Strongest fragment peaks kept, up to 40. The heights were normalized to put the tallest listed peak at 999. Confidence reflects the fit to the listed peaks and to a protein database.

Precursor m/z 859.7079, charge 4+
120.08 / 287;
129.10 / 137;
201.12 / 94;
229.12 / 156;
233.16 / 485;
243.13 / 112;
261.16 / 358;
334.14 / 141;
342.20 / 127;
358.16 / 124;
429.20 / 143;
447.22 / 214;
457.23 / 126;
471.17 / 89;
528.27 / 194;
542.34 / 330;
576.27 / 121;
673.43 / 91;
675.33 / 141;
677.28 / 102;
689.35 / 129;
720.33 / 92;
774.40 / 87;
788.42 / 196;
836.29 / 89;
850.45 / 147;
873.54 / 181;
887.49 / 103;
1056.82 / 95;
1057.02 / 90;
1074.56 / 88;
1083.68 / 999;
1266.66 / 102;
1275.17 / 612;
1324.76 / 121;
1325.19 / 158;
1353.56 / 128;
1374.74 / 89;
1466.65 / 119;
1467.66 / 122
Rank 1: IFADLEVVPDEEYSDKFNQIPLSLAVKLDK
Confidence: 90%
PTMs: none
Molecular formula: C158H247N35O50
Precursor mass error: +4.8 ppm
Matched intensity: 75%
Backbone bonds with an ion: 8 of 29
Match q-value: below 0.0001
From protein: Transcription termination/antitermination protein NusA (nusA, B2UQQ4)
Observed mass: 3434.802 Da
Assigned peaks: 1083.68: y10, 1275.17: y22²⁺, 233.16: a2, 261.16: b2, 542.34: y10²⁺, 120.08: immonium F, 447.22: b4, 788.42: b7, 873.54: y8, 229.12: internal DL, 850.45: y22³⁺, 429.20: internal ADLE, 334.14: internal FAD, 129.10: y1-H2O, 689.35: b6, 342.20: internal LEV, 457.23: internal DLEV, 358.16: internal DLE, 243.13: internal LE, 887.49: b8, 1266.66: y22-NH3²⁺, 201.12: internal LS, 673.43: y6, 471.17: internal PDEE

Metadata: The sample under study is from Akkermansia muciniphila ATCC BAA-835. Conditions of this sample: strain: MucT (ATCC BAA-835); material: cells; medium: basal medium; treatment: vehicle control; time: 12 h. Proteolysis: trypsin. Fragmentation by HCD; spectra measured on Orbitrap Exploris 480.